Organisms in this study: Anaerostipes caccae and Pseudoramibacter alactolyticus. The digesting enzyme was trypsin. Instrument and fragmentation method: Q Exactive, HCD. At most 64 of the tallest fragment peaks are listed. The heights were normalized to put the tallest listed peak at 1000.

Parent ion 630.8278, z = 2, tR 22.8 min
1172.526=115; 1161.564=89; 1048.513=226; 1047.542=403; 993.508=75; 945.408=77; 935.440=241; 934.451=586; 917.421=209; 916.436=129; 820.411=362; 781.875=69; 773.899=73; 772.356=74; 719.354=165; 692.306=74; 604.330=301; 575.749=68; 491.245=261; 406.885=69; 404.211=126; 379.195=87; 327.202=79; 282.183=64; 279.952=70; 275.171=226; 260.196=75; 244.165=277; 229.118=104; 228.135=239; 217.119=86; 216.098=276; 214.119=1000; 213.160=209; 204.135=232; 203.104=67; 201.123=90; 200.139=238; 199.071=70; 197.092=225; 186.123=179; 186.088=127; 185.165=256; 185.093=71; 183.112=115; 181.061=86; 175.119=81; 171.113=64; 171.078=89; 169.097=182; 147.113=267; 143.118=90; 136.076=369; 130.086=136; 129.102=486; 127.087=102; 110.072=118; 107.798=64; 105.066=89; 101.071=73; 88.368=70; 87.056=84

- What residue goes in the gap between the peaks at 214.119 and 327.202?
  Between the peaks lies a gap of 113.083, matching leucine or isoleucine (L/I), for which the residue mass is 113.084.

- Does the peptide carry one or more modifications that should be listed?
  No modification to report.

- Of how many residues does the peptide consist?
  It has 12 residues.

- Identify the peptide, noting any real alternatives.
  VNLNTDLSEAGK
Confidence in the match: near certain

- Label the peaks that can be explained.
  imm N = 87.056, y1-H2O = 129.102, y1-NH3 = 130.086, y1 = 147.113, internal-LS-H2O = 183.112, a2 = 186.123, b2-NH3 = 197.092, internal-NL-CO = 200.139, internal-LS = 201.123, y2 = 204.135, b2 = 214.119, internal-NT = 216.098, internal-NL = 228.135, internal-DL = 229.118, y3 = 275.171, b3 = 327.202, y4 = 404.211, y5 = 491.245, y6 = 604.330, y7 = 719.354, y8 = 820.411, y9-H2O = 916.436, y9-NH3 = 917.421, y9 = 934.451, y10 = 1047.542, y11 = 1161.564